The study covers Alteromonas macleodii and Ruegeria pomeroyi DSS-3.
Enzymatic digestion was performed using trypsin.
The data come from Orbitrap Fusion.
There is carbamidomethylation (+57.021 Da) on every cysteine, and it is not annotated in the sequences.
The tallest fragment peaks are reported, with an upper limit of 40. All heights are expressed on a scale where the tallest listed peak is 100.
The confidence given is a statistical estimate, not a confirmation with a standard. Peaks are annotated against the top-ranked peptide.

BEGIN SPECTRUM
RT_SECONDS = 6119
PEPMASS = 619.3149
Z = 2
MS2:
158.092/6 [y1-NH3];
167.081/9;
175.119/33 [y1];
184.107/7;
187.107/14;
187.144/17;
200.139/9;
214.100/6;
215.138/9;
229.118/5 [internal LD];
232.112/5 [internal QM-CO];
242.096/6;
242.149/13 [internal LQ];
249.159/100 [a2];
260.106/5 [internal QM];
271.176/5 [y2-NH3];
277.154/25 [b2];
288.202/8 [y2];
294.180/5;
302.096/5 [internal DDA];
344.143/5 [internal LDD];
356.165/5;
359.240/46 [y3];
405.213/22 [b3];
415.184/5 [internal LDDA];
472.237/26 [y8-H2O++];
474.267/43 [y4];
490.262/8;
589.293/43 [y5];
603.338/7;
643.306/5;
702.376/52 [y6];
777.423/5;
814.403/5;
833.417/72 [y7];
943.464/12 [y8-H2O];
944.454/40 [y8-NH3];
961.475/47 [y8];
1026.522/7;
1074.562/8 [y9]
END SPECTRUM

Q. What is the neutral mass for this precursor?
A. Neutral mass = 2 × (m/z − 1.00728) = 1236.615 Da.

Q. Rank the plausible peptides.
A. YLQMLDDALR 0.99

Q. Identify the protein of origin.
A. ATP-dependent protease La domain protein (SPO3422, Q5LMZ0, Ruegeria pomeroyi), residues 36 to 45.

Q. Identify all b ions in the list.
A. b2 and b3.